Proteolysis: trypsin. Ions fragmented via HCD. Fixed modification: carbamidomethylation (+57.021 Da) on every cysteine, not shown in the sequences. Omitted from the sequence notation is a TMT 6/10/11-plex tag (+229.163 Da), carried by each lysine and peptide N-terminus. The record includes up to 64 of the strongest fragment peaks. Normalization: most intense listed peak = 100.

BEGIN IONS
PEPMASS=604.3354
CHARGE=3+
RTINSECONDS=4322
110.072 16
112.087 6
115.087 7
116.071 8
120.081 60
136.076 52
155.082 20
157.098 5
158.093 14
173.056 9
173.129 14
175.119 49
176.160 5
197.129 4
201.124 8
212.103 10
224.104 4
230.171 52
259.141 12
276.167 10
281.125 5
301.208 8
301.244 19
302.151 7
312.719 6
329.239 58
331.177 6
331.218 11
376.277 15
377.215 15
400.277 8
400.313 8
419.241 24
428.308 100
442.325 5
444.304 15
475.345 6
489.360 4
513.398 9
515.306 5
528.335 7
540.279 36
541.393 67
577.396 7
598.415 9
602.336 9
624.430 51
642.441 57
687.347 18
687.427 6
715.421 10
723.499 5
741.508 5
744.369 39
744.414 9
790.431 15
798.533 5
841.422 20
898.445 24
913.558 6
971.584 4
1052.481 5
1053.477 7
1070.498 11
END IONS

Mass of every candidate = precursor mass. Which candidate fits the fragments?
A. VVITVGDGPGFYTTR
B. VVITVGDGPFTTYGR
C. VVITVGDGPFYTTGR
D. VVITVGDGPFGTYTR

Best fit: A

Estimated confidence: secure, 99%
Peak identities: y1 = 175.119 | y2 = 276.167 | y3 = 377.215 | y4 = 540.279 | y5 = 687.347 | y6 = 744.369 | y7 = 841.422 | y8 = 898.445 | y10 = 1070.498 | b1 = 329.239 | b2 = 428.308 | b3 = 541.393 | b4 = 642.441 | b5 = 741.508 | b6 = 798.533 | b7 = 913.558 | y1-NH3 = 158.093 | y2-NH3 = 259.141 | y10-H2O = 1052.481 | b4-H2O = 624.430 | b5-H2O = 723.499 | a1 = 301.244 | a2 = 400.313 | a3 = 513.398 | int(GP) = 155.082 | int(VG) = 157.098 | int(GD) = 173.056 | int(TV-CO) = 173.129 | int(TV) = 201.124 | int(GPG) = 212.103 | int(PGF) = 302.151 | immonium R-NH3 = 112.087 | immonium F = 120.081 | immonium Y = 136.076 | tag ion = 230.171